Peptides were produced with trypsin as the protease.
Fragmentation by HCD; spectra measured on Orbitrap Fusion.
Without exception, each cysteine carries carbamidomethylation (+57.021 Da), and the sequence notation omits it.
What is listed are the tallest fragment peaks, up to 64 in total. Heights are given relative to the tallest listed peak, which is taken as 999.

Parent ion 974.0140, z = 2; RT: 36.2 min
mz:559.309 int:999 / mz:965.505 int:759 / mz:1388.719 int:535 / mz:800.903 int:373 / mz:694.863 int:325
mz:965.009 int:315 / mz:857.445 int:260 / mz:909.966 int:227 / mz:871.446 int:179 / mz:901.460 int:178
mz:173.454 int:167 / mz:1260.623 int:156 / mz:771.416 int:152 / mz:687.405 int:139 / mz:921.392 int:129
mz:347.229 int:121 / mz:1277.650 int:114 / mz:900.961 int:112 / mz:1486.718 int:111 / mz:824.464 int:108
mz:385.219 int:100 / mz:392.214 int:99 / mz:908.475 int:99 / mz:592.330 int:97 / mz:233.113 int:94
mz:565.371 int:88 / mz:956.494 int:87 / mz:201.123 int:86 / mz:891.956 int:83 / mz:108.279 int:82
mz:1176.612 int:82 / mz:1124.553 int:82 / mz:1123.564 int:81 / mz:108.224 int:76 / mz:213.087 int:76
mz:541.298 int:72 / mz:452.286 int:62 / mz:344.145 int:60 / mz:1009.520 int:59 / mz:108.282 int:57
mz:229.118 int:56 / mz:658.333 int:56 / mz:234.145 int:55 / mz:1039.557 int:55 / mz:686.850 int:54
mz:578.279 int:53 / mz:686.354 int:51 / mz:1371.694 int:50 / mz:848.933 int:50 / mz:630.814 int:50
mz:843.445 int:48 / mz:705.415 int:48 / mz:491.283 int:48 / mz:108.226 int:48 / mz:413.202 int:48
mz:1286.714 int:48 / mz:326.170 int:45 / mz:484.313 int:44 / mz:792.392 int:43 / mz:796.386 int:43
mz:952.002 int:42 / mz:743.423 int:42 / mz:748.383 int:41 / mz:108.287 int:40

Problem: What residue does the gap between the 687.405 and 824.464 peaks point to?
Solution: The match is histidine (H): gap 137.059, residue mass 137.059.

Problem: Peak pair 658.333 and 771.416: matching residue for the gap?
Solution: Gap of 113.083 observed, consistent with residue mass 113.084 for leucine or isoleucine (L/I).

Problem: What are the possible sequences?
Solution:
1. RVESWIHTNHKPDISK, probability 99%

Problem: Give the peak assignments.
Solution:
internal IS	201.123
internal PD	213.087
internal VE	229.118
y2+	234.145
internal PDI	326.170
y3+	347.229
b3+	385.219
internal PDIS	413.202
y5-H2O+	541.298
y5+	559.309
b10++	630.814
b5+	658.333
b11-NH3++	686.354
b11-NH3++ isotope	686.850
y6+	687.405
b11++	694.863
a6+	743.423
b6+	771.416
b13-NH3++	792.392
b13++	800.903
y7+	824.464
b14-NH3++	848.933
b14++	857.445
b15-H2O++	891.956
b15++	900.961
b15++ isotope	901.460
b7+	908.475
p-H2O++	965.009
p-NH3++	965.505
b8+	1009.520
y9+	1039.557
b9+	1123.564
y10+	1176.612
b10+	1260.623
b11-NH3+	1371.694
b11+	1388.719

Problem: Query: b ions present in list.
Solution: b3, b5, b6, b7, b8, b9, b10, b11, b13, b14 and b15.

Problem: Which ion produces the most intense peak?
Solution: Ion y5+ is the peak at m/z 559.309: the last 5 residues (PDISK), charge 1+.